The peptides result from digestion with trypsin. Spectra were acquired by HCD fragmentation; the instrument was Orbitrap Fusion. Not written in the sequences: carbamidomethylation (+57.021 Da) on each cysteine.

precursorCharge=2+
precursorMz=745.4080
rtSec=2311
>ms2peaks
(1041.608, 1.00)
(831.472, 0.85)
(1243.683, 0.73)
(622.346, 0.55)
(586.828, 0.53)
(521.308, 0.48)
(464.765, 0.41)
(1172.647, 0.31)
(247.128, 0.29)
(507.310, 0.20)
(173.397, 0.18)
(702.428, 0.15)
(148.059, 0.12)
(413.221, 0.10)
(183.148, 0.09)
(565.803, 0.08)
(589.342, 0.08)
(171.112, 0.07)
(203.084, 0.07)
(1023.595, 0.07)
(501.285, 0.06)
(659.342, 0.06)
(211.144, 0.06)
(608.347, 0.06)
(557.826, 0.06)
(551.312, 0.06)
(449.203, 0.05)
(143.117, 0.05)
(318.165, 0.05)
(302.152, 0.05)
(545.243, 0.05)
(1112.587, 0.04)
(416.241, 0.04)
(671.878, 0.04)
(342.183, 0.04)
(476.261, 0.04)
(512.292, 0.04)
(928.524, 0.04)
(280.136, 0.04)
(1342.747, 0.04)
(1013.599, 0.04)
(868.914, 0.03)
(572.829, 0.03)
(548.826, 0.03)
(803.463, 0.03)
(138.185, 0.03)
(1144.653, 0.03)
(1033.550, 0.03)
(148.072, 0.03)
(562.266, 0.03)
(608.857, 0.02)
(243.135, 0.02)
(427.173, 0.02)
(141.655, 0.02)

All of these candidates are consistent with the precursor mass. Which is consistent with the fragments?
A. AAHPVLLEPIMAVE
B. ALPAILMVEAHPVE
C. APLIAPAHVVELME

Answer A: AAHPVLLEPIMAVE. Matching the b and y ions to the spectrum gives 21 for A, 6 for B and 3 for C.

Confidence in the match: 99%
Annotated peaks: b10 = 1041.608; b8 = 831.472; b12 = 1243.683; b12 2+ = 622.346; b11 2+ = 586.828; b10 2+ = 521.308; b9 2+ = 464.765; b11 = 1172.647; y2 = 247.128; b7 = 702.428; y1 = 148.059; internal PIMA = 413.221; internal PI-CO = 183.148; b6 = 589.342; internal AV = 171.112; internal MA = 203.084; b10-H2O = 1023.595; y6 = 659.342; internal PI = 211.144; y4 = 449.203; internal AV-CO = 143.117; y3 = 318.165; internal MAV = 302.152; b8 2+ = 416.241; b13 2+ = 671.878; internal PIM = 342.183; b5 = 476.261; internal PIMAV = 512.292; b9 = 928.524; b3 = 280.136; b13 = 1342.747; a11 = 1144.653; internal LE = 243.135